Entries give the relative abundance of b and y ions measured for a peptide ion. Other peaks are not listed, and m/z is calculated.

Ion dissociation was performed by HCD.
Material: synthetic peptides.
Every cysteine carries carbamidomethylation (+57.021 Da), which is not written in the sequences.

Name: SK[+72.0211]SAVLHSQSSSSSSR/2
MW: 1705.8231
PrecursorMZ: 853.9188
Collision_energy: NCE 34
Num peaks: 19
175.12 11 y1
288.16 40 b2
375.19 26 b3
446.22 23 b4
525.23 22 y10^2
545.29 9 b5
581.78 6 y11^2
631.31 6 y12^2
666.83 13 y13^2
697.31 17 y7
710.34 19 y14^2
795.44 10 b7
825.37 20 y8
912.40 80 y9
1049.46 100 y10
1162.54 81 y11
1261.61 25 y12
1332.65 15 y13
1419.68 24 y14

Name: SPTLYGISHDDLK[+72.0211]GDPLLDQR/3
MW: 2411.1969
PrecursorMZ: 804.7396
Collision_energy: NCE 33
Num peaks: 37
175.12 8 y1
185.09 15 b2
286.14 16 b3
303.18 63 y2
371.22 5 y6^2
399.22 8 b4
418.20 9 y3
531.29 11 y4
557.30 1 y9^2
562.29 3 b5
593.77 3 b11^2
619.31 1 b6
644.37 5 y5
732.39 1 b7
741.43 100 y6
750.37 1 b13^2
797.40 7 y13^2
836.40 1 b15^2
840.91 8 y14^2
856.45 6 y7
897.46 2 y15^2
913.47 39 y8
925.97 10 y16^2
1007.50 17 y17^2
1055.52 1 b19^2
1064.04 5 y18^2
1113.59 15 y9
1114.56 12 y19^2
1186.54 5 b11
1226.67 6 y10
1299.62 7 b12
1341.70 7 y11
1456.73 9 y12
1499.74 1 b13
1593.79 2 y13
1671.79 2 b15
1680.82 2 y14

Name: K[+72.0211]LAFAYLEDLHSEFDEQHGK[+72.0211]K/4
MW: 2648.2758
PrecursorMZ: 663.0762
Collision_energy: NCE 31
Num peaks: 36
147.11 75 y1
314.21 72 b2
335.19 3 y5^2
347.23 11 y2
385.24 75 b3
399.71 11 y6^2
404.25 60 y3
509.58 14 y12^3
530.76 9 y8^2
541.31 23 y4
590.94 30 y14^3
603.35 38 b5
638.79 43 y10^2
669.37 22 y5
682.98 20 y16^3
687.36 28 b11^2
706.66 13 y17^3
707.32 85 y11^2
755.69 12 y18^3
763.87 38 y12^2
766.41 5 b6
779.37 28 y19^3
798.41 26 y6
821.38 9 y13^2
885.90 55 y14^2
913.44 31 y7
926.44 10 b15^2
942.44 78 y15^2
1023.97 47 y16^2
1059.49 100 y17^2
1060.51 67 y8
1133.03 2 y18^2
1168.55 6 y19^2
1189.55 6 y9
1276.58 20 y10
1413.64 12 y11

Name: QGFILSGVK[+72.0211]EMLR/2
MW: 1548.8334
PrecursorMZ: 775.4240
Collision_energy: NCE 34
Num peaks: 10
175.12 7 y1
186.09 1 b2
288.20 2 y2
333.16 3 b3
424.24 1 y6^2
446.24 2 b4
548.29 2 y4
703.38 5 b7
847.47 23 y6
904.49 100 y7

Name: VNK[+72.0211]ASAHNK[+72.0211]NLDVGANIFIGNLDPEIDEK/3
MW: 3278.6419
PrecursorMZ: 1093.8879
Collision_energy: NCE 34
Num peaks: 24
147.11 8 y1
214.12 8 b2
276.16 12 y2
391.18 13 y3
414.23 21 b3
485.27 5 b4
504.27 17 y4
604.80 9 b10^2
661.35 7 b11^2
718.86 14 b12^2
730.36 100 y6
768.39 7 b13^2
845.39 13 y7
894.44 8 b8
945.99 12 b17^2
958.47 8 y8
1072.52 6 y9
1129.54 40 y10
1208.60 11 b10
1242.62 16 y11
1321.69 11 b11
1389.69 21 y12
1436.71 27 b12
1535.78 7 b13

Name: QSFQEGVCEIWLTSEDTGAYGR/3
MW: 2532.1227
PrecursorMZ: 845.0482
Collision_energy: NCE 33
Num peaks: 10
175.12 100 y1
216.10 18 b2
232.14 14 y2
363.17 10 b3
523.26 12 y5
624.31 23 y6
739.34 12 y7
955.41 28 y9
1056.46 30 y10
1169.54 14 y11

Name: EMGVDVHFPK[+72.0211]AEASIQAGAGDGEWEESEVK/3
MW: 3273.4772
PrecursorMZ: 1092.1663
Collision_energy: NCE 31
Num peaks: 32
147.11 24 y1
246.18 51 y2
318.11 14 b3
375.22 13 y3
462.26 10 y4
532.21 25 b5
591.30 33 y5
631.28 7 b6
632.77 16 y11^2
706.83 23 b12^2
720.34 100 y6
732.32 63 y14^2
768.33 5 b7
785.86 11 b14^2
842.41 4 b15^2
896.41 5 y17^2
906.42 52 y7
906.44 52 b16^2
915.40 42 b8
941.95 30 b17^2
1035.46 24 y8
1180.55 36 y22^2
1254.08 20 y23^2
1264.53 89 y11
1283.61 16 b11
1322.61 22 y24^2
1335.57 13 y12
1392.59 70 y13
1463.63 32 y14
1483.69 27 b13
1591.69 9 y15
1683.80 8 b15

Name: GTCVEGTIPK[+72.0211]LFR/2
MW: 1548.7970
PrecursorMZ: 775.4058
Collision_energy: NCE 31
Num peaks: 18
159.08 19 b2
175.12 33 y1
319.11 7 b3
322.19 10 y2
418.18 5 b4
435.27 8 y3
547.22 2 b5
604.24 5 b6
635.39 6 y4
688.35 1 b12^2
696.37 1 y11^2
732.44 100 y5
845.52 19 y6
915.42 1 b9
946.57 18 y7
1003.59 86 y8
1132.64 92 y9
1231.70 31 y10

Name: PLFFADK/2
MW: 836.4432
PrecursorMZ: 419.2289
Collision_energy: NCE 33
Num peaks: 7
147.11 100 y1
211.14 30 b2
262.14 32 y2
333.18 25 y3
480.25 13 y4
627.31 37 y5
740.40 22 y6